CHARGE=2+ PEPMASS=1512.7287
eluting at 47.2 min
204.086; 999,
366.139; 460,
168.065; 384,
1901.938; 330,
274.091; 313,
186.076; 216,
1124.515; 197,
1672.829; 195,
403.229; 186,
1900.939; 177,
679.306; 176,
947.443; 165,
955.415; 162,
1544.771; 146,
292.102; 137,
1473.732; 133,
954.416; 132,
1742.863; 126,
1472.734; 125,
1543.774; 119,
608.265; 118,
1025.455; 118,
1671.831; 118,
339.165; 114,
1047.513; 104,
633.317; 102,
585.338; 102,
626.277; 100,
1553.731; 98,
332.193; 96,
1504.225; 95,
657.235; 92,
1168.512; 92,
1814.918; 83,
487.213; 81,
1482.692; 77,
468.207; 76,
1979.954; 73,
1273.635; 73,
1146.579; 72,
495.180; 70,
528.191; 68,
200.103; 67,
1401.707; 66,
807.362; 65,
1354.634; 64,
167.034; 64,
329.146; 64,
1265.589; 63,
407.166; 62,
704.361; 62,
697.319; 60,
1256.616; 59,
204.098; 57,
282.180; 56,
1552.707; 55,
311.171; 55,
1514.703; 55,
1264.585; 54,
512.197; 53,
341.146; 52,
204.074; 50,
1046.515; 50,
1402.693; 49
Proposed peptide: (-17.03)-QQVEGTAQEAVSAAGAAAQQVVDQATEAGQK
Assignment confidence: 0.99
Formula: C124H202N38O50 | Theoretical neutral mass: 3023.4432 Da | Precursor error: -0.1 ppm | Measured neutral mass: 3023.443 Da
Fragment ions: y20 isotope 1901.938, b11 1124.515, y17 isotope 1672.829, y4 403.229, y20 1900.939, b7-H2O 679.306, y9 947.443, y15 isotope 1544.771, y14 isotope 1473.732, b9 954.416, y18 1742.863, y14 1472.734, y15 1543.774, b6-H2O 608.265, b10 1025.455, y17 1671.831, b3 339.165, y6 633.317, b6 626.277, y3 332.193, parent-NH3++ 1504.225, b4 468.207, y12 1273.635, int(AAG) 200.103, y13 1401.707, b8-H2O 807.362, int(AQE) 329.146, b13-H2O isotope 1265.589, y7 704.361, b7 697.319, y12-NH3 1256.616, b17 1552.707, a3 311.171, b13-H2O 1264.585, y10 1046.515

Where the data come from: Enzyme: trypsin. The technique used to fragment the peptides was HCD.